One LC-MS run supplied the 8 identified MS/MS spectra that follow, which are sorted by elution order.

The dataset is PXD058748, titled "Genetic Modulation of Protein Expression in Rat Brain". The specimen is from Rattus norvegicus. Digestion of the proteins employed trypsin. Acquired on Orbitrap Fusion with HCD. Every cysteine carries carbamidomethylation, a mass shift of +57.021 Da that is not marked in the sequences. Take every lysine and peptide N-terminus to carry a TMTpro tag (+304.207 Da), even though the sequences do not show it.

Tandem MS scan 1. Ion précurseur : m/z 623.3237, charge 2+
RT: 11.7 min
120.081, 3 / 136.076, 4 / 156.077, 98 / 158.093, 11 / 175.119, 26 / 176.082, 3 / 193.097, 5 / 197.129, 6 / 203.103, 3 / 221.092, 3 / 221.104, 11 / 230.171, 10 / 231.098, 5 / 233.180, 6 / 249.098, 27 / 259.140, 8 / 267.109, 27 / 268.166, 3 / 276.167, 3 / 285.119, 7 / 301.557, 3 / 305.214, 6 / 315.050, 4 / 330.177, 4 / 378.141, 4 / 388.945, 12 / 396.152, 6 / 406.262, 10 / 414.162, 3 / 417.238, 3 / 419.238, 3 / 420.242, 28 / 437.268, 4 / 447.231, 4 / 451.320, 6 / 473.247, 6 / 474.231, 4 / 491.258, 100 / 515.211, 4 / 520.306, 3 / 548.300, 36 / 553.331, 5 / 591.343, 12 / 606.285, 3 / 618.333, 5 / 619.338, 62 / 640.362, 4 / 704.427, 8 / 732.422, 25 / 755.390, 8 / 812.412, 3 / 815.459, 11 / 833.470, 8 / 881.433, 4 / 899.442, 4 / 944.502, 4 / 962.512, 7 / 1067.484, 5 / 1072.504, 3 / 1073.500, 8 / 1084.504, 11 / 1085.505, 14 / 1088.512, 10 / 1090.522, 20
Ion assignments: 120.08: imm. F | 158.09: y(1)-NH3 | 175.12: y(1) | 259.14: y(2)-NH3 | 276.17: y(2) | 305.21: whole tag | 330.18: y(3)-NH3 | 406.26: b(1) | 473.25: y(5)-H2O | 474.23: y(5)-NH3 | 491.26: y(5) | 553.33: b(2) | 606.29: y(6) | 640.36: b(3) | 755.39: b(4) | 812.41: b(5) | 881.43: b(6)-H2O | 899.44: b(6)
Suggested sequence: TFSDGSATR (confidence 99%)
PTMs: only the fixed ones
Formula: C46[13C]7H85N13[15N]2O19
Protein match: Pleckstrin homology-like domain, family B, member 1 (Phldb1, A0ABK0LXJ5)

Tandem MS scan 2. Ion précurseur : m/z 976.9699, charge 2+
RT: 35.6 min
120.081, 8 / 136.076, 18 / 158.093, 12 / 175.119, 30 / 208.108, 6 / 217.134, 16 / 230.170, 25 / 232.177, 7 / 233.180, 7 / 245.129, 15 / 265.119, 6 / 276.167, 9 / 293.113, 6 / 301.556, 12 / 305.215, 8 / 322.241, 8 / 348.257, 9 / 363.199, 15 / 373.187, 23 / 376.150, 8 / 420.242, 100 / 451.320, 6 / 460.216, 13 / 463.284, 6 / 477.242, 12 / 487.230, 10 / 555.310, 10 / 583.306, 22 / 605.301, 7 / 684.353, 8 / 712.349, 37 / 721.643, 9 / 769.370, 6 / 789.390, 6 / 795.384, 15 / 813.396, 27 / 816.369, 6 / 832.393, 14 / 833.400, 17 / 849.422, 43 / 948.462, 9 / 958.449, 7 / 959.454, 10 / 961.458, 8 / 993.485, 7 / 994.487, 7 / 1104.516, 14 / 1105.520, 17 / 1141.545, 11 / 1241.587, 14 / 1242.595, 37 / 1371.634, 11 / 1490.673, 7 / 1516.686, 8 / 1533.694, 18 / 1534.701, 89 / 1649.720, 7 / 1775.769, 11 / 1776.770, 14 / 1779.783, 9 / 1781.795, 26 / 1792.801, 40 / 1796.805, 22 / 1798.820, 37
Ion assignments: 120.08: imm. F | 136.08: imm. Y | 158.09: y(1)-NH3 | 175.12: y(1) | 217.13: PF-CO internal | 245.13: PF internal | 265.12: TY internal | 276.17: y(2) | 293.11: YE internal | 305.22: whole tag | 363.20: y(3) | 373.19: QPF internal | 420.24: b(1) | 460.22: y(4)-NH3 | 477.24: y(4) | 487.23: PFQN internal | 555.31: a(2) | 583.31: b(2) | 605.30: y(5) | 684.35: a(3) | 712.35: b(3) | 795.38: b(4)-H2O | 813.40: b(4) | 832.39: y(7)-NH3 | 849.42: y(7) | 958.45: b(5)-H2O | 1104.52: b(6) | 1105.52: b(6) isotope | 1241.59: y(10) | 1533.69: y(12)
Suggested sequence: DYETYQPFQNSTR (confidence 99%)
PTMs: only the fixed ones
Formula: C80[13C]7H126N20[15N]2O29

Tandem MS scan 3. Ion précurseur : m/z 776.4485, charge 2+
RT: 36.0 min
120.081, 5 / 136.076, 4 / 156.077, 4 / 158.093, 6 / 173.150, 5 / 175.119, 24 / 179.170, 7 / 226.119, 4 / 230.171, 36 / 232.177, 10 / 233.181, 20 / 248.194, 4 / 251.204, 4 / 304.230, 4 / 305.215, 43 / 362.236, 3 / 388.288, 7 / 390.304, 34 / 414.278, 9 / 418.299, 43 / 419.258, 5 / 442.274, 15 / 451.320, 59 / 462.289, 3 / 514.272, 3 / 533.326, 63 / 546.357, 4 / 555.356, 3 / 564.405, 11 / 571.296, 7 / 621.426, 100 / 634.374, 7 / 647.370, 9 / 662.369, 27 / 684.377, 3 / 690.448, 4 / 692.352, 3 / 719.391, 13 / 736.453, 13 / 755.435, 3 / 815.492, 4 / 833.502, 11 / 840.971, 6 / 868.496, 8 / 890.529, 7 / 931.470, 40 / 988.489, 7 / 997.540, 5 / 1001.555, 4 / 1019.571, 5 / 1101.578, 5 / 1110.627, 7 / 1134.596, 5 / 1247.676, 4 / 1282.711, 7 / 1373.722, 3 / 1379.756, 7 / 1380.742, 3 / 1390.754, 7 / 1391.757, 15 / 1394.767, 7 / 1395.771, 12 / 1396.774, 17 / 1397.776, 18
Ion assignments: 158.09: y(1)-NH3 | 175.12: y(1) | 305.22: whole tag | 414.28: a(1) | 442.27: b(1) | 514.27: y(5) | 555.36: b(2) | 571.30: y(6) | 684.38: y(7) | 755.44: b(4) | 868.50: y(9) | 997.54: y(10) | 1110.63: y(11)
Suggested sequence: HIEALLGGPQGR (confidence 90%)
PTMs: only the fixed ones
Formula: C62[13C]7H115N19[15N]2O19

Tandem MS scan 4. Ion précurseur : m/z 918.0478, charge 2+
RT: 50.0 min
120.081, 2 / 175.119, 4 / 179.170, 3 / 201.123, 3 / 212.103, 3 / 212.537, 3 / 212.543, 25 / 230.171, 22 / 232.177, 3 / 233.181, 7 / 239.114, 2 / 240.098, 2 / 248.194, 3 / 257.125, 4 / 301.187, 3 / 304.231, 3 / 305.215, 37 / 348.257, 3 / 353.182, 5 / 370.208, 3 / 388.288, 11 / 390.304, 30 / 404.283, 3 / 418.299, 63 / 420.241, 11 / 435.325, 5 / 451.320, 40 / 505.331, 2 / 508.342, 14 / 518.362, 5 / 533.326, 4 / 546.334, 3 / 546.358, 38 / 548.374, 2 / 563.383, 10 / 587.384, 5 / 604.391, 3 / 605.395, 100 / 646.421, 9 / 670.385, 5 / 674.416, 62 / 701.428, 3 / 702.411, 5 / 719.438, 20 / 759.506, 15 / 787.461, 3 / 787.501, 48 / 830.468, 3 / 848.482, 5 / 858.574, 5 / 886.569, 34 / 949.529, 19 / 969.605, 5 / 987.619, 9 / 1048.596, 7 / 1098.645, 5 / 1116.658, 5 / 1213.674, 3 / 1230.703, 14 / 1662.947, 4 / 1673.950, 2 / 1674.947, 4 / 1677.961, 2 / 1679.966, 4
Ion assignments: 201.12: VT internal | 212.10: NP internal | 257.13: QQ internal | 305.22: whole tag | 370.21: QQL internal | 390.30: a(1) | 418.30: b(1) | 451.32: y(1) | 508.34: y(2) | 518.36: a(2) | 546.36: b(2) | 587.38: y(3)-H2O | 605.40: y(3) | 646.42: a(3) | 674.42: b(3) | 701.43: y(4)-H2O | 702.41: y(4)-NH3 | 719.44: y(4) | 759.51: a(4) | 787.50: b(4) | 830.47: y(5)-H2O | 848.48: y(5) | 858.57: a(5) | 886.57: b(5) | 949.53: y(6) | 969.61: b(6)-H2O | 987.62: b(6) | 1048.60: y(7) | 1098.65: b(7)-H2O | 1116.66: b(7) | 1213.67: b(8)-NH3 | 1230.70: b(8)
Suggested sequence: LQQLVTENPGK (confidence 99%)
PTMs: only the fixed ones
Formula: C69[13C]14H141N17[15N]4O24
Protein match: Nucleotidyltransferase MB21D2 (Mb21d2, D4ACS3)

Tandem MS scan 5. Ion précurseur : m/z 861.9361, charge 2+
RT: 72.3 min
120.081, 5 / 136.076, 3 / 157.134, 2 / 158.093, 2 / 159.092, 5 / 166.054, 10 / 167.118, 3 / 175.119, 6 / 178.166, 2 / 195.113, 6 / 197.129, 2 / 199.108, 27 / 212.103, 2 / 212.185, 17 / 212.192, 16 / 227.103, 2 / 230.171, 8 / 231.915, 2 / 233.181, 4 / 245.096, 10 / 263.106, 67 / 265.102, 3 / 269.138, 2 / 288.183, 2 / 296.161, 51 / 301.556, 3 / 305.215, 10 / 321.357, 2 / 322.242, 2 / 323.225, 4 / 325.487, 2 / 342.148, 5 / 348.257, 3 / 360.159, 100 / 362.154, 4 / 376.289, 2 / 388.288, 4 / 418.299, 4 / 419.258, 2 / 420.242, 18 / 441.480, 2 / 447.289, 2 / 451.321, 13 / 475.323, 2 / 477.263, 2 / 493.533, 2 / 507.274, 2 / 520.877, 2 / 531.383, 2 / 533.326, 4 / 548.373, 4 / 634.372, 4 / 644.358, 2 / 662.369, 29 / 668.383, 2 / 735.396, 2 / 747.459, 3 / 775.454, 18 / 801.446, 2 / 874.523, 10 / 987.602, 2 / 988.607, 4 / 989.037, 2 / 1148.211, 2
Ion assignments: 166.05: y(1) | 167.12: PP-CO internal | 195.11: PP internal | 199.11: y(2)-CH4SO | 227.10: EP internal | 245.10: y(2)-H2O | 263.11: y(2) | 296.16: y(3)-CH4SO | 305.22: whole tag | 342.15: y(3)-H2O | 360.16: y(3) | 420.24: b(1) | 533.33: b(2) | 634.37: a(3) | 644.36: b(3)-H2O | 662.37: b(3) | 747.46: a(4) | 775.45: b(4) | 874.52: b(5) | 987.60: b(6)
Suggested sequence: DLEIVLCSEPPM[Oxidation] (confidence 99%)
PTMs: oxidation on M12
Formula: C68[13C]7H124N14[15N]2O25S2
Protein match: Calretinin (Calb2, P47728)

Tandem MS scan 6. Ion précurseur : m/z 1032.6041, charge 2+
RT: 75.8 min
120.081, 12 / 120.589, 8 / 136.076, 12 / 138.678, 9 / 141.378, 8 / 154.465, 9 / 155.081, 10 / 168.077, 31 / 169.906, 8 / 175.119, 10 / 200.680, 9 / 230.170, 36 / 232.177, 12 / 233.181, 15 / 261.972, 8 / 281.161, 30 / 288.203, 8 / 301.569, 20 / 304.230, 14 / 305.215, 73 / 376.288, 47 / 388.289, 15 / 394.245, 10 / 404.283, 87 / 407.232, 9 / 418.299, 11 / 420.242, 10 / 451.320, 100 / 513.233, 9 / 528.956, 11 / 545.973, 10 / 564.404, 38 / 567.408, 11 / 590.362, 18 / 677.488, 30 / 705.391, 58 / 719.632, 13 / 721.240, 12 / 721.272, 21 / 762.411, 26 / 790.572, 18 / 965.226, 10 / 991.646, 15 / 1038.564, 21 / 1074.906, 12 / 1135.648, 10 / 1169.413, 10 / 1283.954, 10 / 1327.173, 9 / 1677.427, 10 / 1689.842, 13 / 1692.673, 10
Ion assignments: 155.08: GP internal | 305.22: whole tag | 376.29: a(1) | 404.28: b(1) | 451.32: y(1) | 513.23: PVDSN internal | 564.40: y(2) | 590.36: b(2) | 677.49: y(3) | 705.39: b(3) | 762.41: b(4) | 790.57: y(4) | 991.65: y(6)
Suggested sequence: VWDGPVDSNILLK (confidence 99%)
PTMs: only the fixed ones
Formula: C83[13C]14H156N18[15N]4O26

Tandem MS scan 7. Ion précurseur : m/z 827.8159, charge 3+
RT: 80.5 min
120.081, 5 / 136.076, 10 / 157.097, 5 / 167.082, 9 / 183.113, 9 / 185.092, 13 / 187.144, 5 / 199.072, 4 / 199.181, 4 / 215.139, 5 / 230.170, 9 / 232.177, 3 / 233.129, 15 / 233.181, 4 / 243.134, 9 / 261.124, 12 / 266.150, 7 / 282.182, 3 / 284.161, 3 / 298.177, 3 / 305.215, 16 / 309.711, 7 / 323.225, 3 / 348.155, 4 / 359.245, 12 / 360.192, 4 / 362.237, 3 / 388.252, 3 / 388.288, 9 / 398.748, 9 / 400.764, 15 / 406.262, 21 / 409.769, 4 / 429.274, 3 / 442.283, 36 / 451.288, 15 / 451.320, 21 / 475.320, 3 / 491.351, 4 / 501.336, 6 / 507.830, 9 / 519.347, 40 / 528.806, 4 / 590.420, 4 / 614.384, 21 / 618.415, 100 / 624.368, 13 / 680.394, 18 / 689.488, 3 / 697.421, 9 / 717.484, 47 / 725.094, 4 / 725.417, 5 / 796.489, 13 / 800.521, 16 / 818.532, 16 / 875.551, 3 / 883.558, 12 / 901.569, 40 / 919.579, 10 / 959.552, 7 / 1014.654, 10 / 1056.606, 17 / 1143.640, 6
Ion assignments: 136.08: imm. Y | 157.10: SP-CO internal | 167.08: SP-H2O internal | 185.09: SP internal | 187.14: TI-CO internal | 215.14: TI internal | 233.13: PY-CO internal | 243.13: LE internal | 261.12: PY internal | 305.22: whole tag | 348.16: SPY internal | 360.19: PYV internal | 406.26: b(1) | 429.27: TTIL internal | 451.32: y(1) | 491.35: a(2) | 501.34: b(2)-H2O | 519.35: b(2) | 590.42: a(3) | 614.38: y(2) | 618.42: b(3) | 689.49: a(4) | 697.42: y(3)-CH4SO | 717.48: b(4) | 796.49: y(4)-CH4SO | 800.52: b(5)-H2O | 818.53: b(5) | 901.57: b(6)-H2O | 919.58: b(6) | 959.55: y(5)-CH4SO | 1014.65: b(7)-H2O | 1056.61: y(6)-CH4SO | 1143.64: y(7)-CH4SO
Suggested sequence: TIVVTTILESPYVM[Oxidation]YK (confidence 90%)
PTMs: oxidation on M14
Formula: C103[13C]14H191N19[15N]4O32S
Protein match: Glutamate receptor 3 (Gria3, P19492)

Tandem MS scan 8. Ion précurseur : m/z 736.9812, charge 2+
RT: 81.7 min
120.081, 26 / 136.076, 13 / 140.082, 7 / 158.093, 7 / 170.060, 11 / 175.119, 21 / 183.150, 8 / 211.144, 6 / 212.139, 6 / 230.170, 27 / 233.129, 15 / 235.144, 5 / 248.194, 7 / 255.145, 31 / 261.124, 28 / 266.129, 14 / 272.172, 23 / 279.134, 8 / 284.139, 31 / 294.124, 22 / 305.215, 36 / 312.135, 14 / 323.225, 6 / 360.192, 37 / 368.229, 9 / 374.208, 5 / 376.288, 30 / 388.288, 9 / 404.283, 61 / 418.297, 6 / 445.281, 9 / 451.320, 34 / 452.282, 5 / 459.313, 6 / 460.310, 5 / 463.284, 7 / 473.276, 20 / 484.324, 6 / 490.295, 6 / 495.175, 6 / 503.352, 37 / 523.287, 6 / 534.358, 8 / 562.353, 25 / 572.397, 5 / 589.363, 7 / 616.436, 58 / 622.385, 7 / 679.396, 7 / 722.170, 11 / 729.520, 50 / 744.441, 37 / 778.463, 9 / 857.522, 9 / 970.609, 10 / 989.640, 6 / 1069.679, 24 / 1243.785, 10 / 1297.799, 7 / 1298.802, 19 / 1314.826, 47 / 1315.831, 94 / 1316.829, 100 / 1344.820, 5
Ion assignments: 136.08: imm. Y | 158.09: y(1)-NH3 | 175.12: y(1) | 255.15: y(2)-NH3 | 272.17: y(2) | 305.22: whole tag | 360.19: PYV internal | 368.23: y(3)-NH3 | 374.21: IPY internal | 376.29: a(1) | 404.28: b(1) | 473.28: IPYV internal | 484.32: y(4) | 503.35: b(2) | 616.44: b(3) | 729.52: b(4) | 744.44: y(6) | 857.52: y(7) | 970.61: y(8) | 989.64: b(6) | 1069.68: y(9)
Suggested sequence: VVLIPYVLPR (confidence 99%)
PTMs: only the fixed ones
Formula: C66[13C]7H122N14[15N]2O15
Protein match: Acetoacetyl-CoA synthetase (Aacs, Q9JMI1)